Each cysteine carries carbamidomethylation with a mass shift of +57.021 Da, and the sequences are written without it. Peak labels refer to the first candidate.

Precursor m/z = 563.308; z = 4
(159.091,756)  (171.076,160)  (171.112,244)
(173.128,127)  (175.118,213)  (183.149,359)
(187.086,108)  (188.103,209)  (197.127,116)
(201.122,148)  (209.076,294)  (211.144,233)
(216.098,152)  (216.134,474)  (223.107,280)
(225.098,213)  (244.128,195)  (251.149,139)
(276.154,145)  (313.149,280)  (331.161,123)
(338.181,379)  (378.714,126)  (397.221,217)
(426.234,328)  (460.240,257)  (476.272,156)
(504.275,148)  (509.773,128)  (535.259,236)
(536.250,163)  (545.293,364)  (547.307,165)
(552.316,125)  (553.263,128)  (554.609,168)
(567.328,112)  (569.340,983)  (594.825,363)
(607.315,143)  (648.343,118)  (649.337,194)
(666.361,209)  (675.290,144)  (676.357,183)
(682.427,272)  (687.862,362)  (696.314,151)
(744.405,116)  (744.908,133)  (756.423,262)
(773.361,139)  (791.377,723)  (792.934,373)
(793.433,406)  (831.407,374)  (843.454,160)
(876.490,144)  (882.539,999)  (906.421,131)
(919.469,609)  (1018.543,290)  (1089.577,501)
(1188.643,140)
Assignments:
y2: 276.154
y4: 476.272
y5: 547.307
y6: 676.357
y7: 791.377
y8: 919.469
y8++: 460.240
y9: 1018.543
y9++: 509.773
y10: 1089.577
y10++: 545.293
y11: 1188.643
y11++: 594.825
y12++: 687.862
y13++: 744.405
y14++: 792.934
b2: 216.098
b5: 553.263
b6: 666.361
b8: 876.490
y7-H2O: 773.361
b5-H2O: 535.259
b5-NH3: 536.250
b6-H2O: 648.343
b6-NH3: 649.337
b15-H2O++: 843.454
a2: 188.103
internal-VA: 171.112
internal-IS-CO: 173.128
internal-LP-CO: 183.149
internal-IS: 201.122
internal-LP: 211.144
internal-KD-CO: 216.134
internal-SH: 225.098
internal-KD: 244.128
internal-HL: 251.149
internal-ISH: 338.181
internal-PLW: 397.221
internal-PLWVA: 567.328
W immonium: 159.091
y13++ M+1: 744.908
y14++ M+1: 793.433
Sequence: NTISHLPLWVAVKDEASLEK
Confidence: confident, 99%
Modified residues: none | Chemical formula: C102H164N26O31 | Monoisotopic mass: 2249.2056 Da | Bonds covered: 14 of 19 | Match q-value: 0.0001 | Organism: Toxoplasma gondii

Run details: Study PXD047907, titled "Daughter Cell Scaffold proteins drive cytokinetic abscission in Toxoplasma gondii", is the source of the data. Sample from Toxoplasma gondii GT1. Sample details: material: tachyzoites. The digestion used trypsin. Spectra from Q Exactive.